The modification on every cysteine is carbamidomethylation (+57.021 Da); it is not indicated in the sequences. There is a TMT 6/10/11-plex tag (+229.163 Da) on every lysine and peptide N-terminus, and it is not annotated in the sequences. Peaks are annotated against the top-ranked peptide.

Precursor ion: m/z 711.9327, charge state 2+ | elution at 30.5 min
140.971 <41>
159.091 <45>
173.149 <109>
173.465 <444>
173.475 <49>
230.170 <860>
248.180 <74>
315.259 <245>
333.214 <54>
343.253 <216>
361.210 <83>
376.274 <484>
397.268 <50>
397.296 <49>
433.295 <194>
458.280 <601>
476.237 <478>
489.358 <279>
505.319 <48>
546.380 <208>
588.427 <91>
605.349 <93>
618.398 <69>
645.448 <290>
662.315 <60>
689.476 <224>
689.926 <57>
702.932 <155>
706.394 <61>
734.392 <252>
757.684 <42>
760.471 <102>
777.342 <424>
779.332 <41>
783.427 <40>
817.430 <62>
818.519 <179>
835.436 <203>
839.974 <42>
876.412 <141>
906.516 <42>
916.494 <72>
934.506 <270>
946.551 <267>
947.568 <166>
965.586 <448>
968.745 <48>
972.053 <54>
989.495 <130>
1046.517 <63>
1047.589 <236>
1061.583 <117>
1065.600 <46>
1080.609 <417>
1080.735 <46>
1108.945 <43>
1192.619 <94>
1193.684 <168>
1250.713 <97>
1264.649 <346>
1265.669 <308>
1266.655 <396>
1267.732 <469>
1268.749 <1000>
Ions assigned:
230.170	whole tag
315.259	a1
343.253	b1
376.274	y1
458.280	b2
489.358	y2
588.427	y3
605.349	b3
689.476	y4
702.932	prec-H2O²⁺
706.394	a4
734.392	b4
817.430	b5-H2O
818.519	y5
835.436	b5
906.516	a6
916.494	b6-H2O
934.506	b6
947.568	y6-H2O
965.586	y6
1047.589	b7
1080.609	y7
Putative peptide: IDFETVLK
ID confidence: 0.99
Molecular formula: C61[13C]8H113N11[15N]2O18
Mass error: -1.9 ppm
Bonds covered: 7 of 7
Measured neutral mass: 1421.851 Da
Stretches of unproven order: none
Apparently also in the isolation window: MDWDVLGK (2+, m/z 711.40): y2 433.295, b2 476.237, y3 546.380, y4 645.448, b3 662.315, y5 760.471, b4 777.342, b5 876.412, y6 946.551, b6 989.495, b7 1046.517, y7 1061.583

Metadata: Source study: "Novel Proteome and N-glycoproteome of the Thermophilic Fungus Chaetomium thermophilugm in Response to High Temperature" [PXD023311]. The origin of the sample is Thermochaetoides thermophila. Sample conditions: strain: CGMCC 3.17990; material: mycelium; medium: CCM medium; time: 3 days growth; temperature: 30, 50 and 55 °C mixed in one TMT set; fraction: 6. Enzyme: trypsin. Instrument: Q Exactive Plus; fragmentation: HCD.